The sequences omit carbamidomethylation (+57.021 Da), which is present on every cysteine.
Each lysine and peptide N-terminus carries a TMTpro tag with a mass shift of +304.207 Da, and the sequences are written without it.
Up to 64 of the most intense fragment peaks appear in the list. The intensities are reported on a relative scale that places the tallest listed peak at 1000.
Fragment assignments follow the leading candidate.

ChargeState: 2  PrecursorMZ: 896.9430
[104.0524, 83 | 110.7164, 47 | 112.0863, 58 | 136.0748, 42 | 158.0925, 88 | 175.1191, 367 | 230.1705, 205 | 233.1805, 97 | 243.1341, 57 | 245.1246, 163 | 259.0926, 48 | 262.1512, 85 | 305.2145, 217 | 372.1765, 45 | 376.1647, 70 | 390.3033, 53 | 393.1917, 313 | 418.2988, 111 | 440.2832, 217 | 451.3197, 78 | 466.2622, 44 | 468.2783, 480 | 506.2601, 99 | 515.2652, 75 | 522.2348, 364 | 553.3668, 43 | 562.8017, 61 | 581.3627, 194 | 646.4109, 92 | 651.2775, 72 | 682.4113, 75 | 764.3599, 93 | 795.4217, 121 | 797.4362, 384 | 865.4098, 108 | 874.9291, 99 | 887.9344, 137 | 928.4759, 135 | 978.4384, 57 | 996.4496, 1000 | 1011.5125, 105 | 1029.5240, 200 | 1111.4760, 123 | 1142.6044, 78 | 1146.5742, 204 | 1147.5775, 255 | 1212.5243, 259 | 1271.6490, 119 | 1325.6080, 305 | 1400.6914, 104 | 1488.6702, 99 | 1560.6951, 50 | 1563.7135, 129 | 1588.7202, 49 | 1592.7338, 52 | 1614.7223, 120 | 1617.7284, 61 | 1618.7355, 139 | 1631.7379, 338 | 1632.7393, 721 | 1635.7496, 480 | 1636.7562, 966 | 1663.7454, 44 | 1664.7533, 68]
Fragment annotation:
ion	m/z
y1 +R	175.1191
y2 +S	262.1512
y3 +M	393.1917
y4 +E	522.2348
y5 +E	651.2775
y6 +L	764.3599
y7 +T	865.4098
y8 +M	996.4496
y9 +D	1111.4760
y10 +T	1212.5243
y11 +L	1325.6080
b1 +Y	468.2783
b2 +L	581.3627
b3 +T	682.4113
b4 +D	797.4362
b5 +M	928.4759
b6 +T	1029.5240
b7 +L	1142.6044
b8 +E	1271.6490
b9 +E	1400.6914
y1-NH3	158.0925
y2-NH3	245.1246
y3-NH3	376.1647
y8-H2O	978.4384
b6-H2O	1011.5125
a1	440.2832
a2	553.3668
precursor-H2O++	887.9344
internal-LE	243.1341
internal-EE	259.0926
internal-LEE	372.1765
immonium M	104.0524
immonium R-NH3	112.0863
immonium Y	136.0748
tag ion	305.2145
Likeliest peptide: YLTDMTLEEMSR, 35% / YLTDMTIEEMSR, 35% / YITDMTLEEMSR, 15% / YITDMTIEEMSR, 10%
Neutral mass: 1791.871 Da

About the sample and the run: Experimental condition: organism: Homo sapiens; influenza A virus; strain: A549; material: cells; fraction: F14. Proteins were subjected to digestion with trypsin. Fragmentation used: HCD.